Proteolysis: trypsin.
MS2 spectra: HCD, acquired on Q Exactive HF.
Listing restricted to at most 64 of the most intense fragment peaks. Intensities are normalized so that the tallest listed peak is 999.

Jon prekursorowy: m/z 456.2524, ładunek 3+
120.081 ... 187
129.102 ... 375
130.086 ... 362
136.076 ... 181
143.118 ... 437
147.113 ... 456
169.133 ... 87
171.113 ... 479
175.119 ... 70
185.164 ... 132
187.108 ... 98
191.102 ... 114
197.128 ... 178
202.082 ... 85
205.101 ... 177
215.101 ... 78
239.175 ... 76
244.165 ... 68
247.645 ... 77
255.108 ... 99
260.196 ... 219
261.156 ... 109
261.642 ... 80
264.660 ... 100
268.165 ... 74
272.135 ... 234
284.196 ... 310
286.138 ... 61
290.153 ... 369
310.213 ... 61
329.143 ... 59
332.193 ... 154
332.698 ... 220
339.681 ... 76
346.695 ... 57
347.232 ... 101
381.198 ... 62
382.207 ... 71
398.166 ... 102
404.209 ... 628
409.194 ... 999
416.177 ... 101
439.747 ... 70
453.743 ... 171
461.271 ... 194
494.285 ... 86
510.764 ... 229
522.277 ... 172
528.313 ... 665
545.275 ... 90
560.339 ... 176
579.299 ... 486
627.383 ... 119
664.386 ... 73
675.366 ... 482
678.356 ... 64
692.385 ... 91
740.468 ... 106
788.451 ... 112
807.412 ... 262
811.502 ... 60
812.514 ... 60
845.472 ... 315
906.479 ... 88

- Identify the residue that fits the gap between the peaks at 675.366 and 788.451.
  Delta = 113.085; match: leucine or isoleucine (L/I) (residue mass 113.084).

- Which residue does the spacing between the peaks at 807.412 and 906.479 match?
  They sit 99.067 apart, and that matches valine (V) (residue mass 99.068).

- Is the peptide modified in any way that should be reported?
  The answer is no.

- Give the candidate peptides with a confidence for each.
  DRHIGIDVNSIK
Probability: 99%
Other contenders: none

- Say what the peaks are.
  y1-H2O (129.102), y1-NH3 (130.086), int. IG-CO (143.118), y1 (147.113), int. IG (171.113), int. DV-CO (187.108), int. NS (202.082), b3^2 (205.101), int. DV (215.101), b2-NH3 (255.108), y2 (260.196), b4^2 (261.642), b2 (272.135), int. IGI (284.196), int. GID (286.138), b5^2 (290.153), int. DVN (329.143), b6^2 (346.695), y3 (347.232), a3 (381.198), b7^2 (404.209), b3 (409.194), int. DVNS (416.177), b8^2 (453.743), y4 (461.271), a4 (494.285), b9^2 (510.764), b4 (522.277), b10-H2O^2 (545.275), y5 (560.339), b5 (579.299), a6 (664.386), y6 (675.366), b6 (692.385), y7 (788.451), b7 (807.412), y8 (845.472), b8 (906.479)

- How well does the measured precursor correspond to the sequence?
  The error is -0.8 ppm relative to the theoretical m/z of 456.2528.

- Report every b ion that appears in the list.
  b2, b3, b4, b5, b6, b7, b8 and b9.